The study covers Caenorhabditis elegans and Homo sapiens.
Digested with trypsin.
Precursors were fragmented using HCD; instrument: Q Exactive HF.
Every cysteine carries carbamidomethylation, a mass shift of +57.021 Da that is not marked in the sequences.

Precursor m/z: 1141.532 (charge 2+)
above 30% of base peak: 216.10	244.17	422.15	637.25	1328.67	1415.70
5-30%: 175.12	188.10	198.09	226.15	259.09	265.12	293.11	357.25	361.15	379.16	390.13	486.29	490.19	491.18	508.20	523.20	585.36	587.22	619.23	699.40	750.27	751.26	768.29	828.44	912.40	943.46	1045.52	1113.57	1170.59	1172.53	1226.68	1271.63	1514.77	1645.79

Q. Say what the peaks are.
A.
mz,ion
244.17,y2
357.25,y3
486.29,y4
585.36,y5
699.40,y6
828.44,y7
943.46,y8
1113.57,y10
1170.59,y11
1271.63,y12
1328.67,y13
1415.70,y14
1514.77,y15
1645.79,y16
216.10,b2
379.16,b3
508.20,b4
637.25,b5
768.29,b6
226.15,y2-H2O
198.09,b2-H2O
361.15,b3-H2O
490.19,b4-H2O
491.18,b4-NH3
619.23,b5-H2O
750.27,b6-H2O
751.26,b6-NH3
188.10,a2
259.09,internal-EE
265.12,internal-TY
293.11,internal-YE
390.13,internal-EEM
422.15,internal-YEE
523.20,internal-TYEE

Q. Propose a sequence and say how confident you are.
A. NTYEEMVSGTGGLDENVELPK (secure)

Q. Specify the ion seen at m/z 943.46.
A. At m/z 943.46: y8, corresponding to the last 8 residues (DENVELPK), charge 1+.